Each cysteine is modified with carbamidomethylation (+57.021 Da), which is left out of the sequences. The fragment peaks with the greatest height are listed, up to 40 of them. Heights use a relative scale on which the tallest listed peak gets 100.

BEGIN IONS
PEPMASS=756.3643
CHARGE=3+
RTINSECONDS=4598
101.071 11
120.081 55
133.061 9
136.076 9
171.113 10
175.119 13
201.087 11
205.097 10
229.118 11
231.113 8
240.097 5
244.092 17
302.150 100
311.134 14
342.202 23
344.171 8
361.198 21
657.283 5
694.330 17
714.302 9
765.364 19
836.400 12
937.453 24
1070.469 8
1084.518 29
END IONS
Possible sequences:
#1 QQAEAEGLDQIFTAAGFEWR (confidence 99%)
Modified residues: none
Formula: C101H147N27O33
Calculated mass: 2266.0655 Da
Precursor error: +2.5 ppm
From protein: 3-isopropylmalate dehydratase large subunit (leuC, Q31LZ1)
Protein positions: 384-403
Taxon: Synechococcus elongatus
Neutral mass: 2266.071 Da
Peak labels: y1 (175.12), y2 (361.20), y5 (694.33), y6 (765.36), y7 (836.40), y8 (937.45), y9 (1084.52), b6 (657.28), b7 (714.30), b10 (1070.47), y2-NH3 (344.17), b2-NH3 (240.10), b3-NH3 (311.13), a1 (101.07), GL internal (171.11), AE internal (201.09), GF internal (205.10), LD internal (229.12), DQ internal (244.09), immonium F (120.08)

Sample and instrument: The specimen is from Synechococcus elongatus PCC 7942 = FACHB-805. Experimental condition: strain: PCC 7942; material: isolated thylakoid membranes; genotype: wild type; medium: BG11; treatment: growth light (40 µmol photons m-2 s-1); time: 14 days. The proteins were cleaved with trypsin. Source instrument: Q Exactive.